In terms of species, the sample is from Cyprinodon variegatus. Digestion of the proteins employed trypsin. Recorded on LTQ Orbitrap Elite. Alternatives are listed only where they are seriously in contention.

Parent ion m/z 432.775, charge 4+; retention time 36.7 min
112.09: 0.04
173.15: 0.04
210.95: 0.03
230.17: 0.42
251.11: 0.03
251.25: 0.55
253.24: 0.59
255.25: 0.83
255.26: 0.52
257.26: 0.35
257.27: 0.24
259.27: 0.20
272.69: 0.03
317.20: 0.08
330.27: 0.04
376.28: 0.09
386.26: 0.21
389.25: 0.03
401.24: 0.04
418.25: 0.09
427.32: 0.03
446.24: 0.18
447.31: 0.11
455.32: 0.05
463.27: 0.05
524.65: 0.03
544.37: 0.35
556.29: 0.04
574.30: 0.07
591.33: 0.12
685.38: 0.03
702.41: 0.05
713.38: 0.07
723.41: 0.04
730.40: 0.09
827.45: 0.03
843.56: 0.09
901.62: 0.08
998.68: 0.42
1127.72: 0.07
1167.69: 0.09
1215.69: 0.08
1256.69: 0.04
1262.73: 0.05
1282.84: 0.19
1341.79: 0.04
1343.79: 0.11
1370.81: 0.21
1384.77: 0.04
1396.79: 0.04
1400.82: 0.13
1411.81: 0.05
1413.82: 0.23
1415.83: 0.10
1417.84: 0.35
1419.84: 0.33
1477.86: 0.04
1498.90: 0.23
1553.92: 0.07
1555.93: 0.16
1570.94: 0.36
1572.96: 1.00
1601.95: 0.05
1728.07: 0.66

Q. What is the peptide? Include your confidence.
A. [TMT6plex]-SEQRPK[TMT6plex]PAK[TMT6plex]
ID confidence: very strong, 99%

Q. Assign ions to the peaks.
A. immonium R-NH3 112.09, cleaved tag 230.17, y3++ 272.69, b1 317.20, y1 376.28, a2 418.25, b2 446.24, y2 447.31, y3 544.37, b3-H2O 556.29, b3 574.30, a4 702.41, b4-NH3 713.38, b4 730.40, b5 827.45, y4 901.62, y5 998.68, b6-NH3 1167.69, y7 1282.84, precursor 1728.07

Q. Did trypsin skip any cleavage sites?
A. Missed sites: 0.

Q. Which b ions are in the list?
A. b1, b2, b3, b4 and b5.

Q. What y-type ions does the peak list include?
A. y1, y2, y3, y4, y5 and y7.

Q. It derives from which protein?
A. Glutaryl-CoA dehydrogenase, mitochondrial (A0A3Q2DWH7), residues 39 to 47.